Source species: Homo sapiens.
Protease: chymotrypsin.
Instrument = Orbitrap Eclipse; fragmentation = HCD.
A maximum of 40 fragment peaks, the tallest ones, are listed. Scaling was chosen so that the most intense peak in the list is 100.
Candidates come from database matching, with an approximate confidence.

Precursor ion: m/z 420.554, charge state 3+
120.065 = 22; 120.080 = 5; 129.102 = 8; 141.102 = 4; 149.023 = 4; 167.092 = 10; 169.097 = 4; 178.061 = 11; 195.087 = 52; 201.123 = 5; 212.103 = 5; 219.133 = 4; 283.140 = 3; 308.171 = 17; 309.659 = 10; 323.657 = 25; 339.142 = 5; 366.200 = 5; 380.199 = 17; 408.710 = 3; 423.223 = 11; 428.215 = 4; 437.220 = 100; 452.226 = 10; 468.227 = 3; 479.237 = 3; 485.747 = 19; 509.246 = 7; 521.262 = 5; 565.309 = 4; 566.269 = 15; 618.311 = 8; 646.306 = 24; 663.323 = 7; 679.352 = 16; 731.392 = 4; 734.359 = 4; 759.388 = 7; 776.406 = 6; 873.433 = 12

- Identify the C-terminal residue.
  It is threonine (T).

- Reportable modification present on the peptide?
  No, nothing to report.

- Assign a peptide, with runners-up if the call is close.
  GHISGGHINPAVT
Probability: 99%

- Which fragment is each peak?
  120.065 -> y1 | 141.102 -> int. PA-CO | 167.092 -> a2 | 169.097 -> int. PA | 195.087 -> b2 | 201.123 -> y2-H2O | 212.103 -> int. NP | 219.133 -> y2 | 283.140 -> int. NPA | 308.171 -> b3 | 323.657 -> b7++ | 339.142 -> int. SGGH | 380.199 -> b8++ | 428.215 -> b9-H2O++ | 437.220 -> b9++ | 452.226 -> b5 | 485.747 -> b10++ | 509.246 -> b6 | 521.262 -> b11++ | 618.311 -> a7 | 646.306 -> b7 | 731.392 -> a8 | 759.388 -> b8 | 873.433 -> b9

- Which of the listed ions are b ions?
  b2, b3, b5, b6, b7, b8, b9, b10 and b11.

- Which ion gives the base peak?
  The signal at m/z 437.220 corresponds to b9++, namely the first 9 residues (GHISGGHIN), charge 2+.

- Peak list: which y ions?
  y1 and y2.

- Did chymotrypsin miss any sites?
  None present.